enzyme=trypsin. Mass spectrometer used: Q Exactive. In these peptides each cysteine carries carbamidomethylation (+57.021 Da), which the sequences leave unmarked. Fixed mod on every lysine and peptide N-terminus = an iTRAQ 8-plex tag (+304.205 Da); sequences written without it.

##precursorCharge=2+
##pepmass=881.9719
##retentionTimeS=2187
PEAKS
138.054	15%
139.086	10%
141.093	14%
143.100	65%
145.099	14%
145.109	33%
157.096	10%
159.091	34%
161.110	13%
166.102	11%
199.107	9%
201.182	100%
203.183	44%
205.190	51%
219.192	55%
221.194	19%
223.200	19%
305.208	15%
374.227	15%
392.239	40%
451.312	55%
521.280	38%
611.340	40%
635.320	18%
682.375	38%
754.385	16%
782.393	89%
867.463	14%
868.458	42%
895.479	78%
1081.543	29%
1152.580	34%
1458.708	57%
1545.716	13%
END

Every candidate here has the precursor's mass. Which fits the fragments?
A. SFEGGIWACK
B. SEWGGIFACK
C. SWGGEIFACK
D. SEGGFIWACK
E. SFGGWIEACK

Candidate D. Matched b and y ion counts: 9 for A, 7 for B, 6 for C, 11 for D and 6 for E.

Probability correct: 99%
Annotated peaks: y1 451.312 | y2 611.340 | y3 682.375 | y4 868.458 | b1 392.239 | b2 521.280 | b4 635.320 | b5 782.393 | b6 895.479 | b7 1081.543 | b8 1152.580 | W immonium 159.091 | cleaved tag 305.208